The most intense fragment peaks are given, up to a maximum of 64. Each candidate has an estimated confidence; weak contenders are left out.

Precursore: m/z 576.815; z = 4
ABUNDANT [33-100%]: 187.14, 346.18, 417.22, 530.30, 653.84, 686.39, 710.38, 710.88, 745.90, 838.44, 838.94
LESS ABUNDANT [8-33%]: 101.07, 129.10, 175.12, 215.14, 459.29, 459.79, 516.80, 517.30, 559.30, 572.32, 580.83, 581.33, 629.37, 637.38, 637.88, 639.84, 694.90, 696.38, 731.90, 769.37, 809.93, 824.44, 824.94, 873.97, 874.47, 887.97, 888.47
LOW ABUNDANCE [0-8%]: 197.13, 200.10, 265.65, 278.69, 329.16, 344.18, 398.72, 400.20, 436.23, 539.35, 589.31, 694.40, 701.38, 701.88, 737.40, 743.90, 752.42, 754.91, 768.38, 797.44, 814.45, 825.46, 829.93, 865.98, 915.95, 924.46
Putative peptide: FARPHRPSVEELAQGVLAGNR [high, 99%]
Mods: none | Molecular formula: C100H162N34O29 | Calculated monoisotopic mass: 2303.2247 Da | Cleavages seen: 10 of 20 | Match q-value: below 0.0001 | Source protein: LAO/AO transport system ATPase (Amuc_2020, B2UP59) | Observed mass: 2303.231 Da | Order taken from the database: F1-E10, G19-N20
Peak assignments:
| m/z | ion |
|---|---|
| 101.07 | immonium Q |
| 175.12 | y1 |
| 200.10 | internal AQ |
| 265.65 | y5^2 |
| 329.16 | y3-17 |
| 346.18 | y3 |
| 400.20 | y4-17 |
| 417.22 | y4 |
| 436.23 | b11^3 |
| 530.30 | y5 |
| 559.30 | b15^3 |
| 589.31 | b10^2 |
| 629.37 | y6 |
| 653.84 | b11^2 |
| 686.39 | y7 |
| 701.38 | b12-18^2 |
| 701.88 | b12-18^2 isotope |
| 710.38 | b12^2 |
| 710.88 | b12^2 isotope |
| 745.90 | b13^2 |
| 809.93 | b14^2 |
| 814.45 | y8 |
| 838.44 | b15^2 |
| 838.94 | b15^2 isotope |
| 887.97 | b16^2 |
| 888.47 | b16^2 isotope |

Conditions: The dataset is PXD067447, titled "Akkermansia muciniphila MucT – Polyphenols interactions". Derived from Akkermansia muciniphila ATCC BAA-835. Recorded for this sample: strain: MucT (ATCC BAA-835); material: cells; medium: basal medium; treatment: vehicle control; time: 21 h. The peptides result from digestion with trypsin. Spectra were acquired by HCD fragmentation; the instrument was Orbitrap Exploris 480.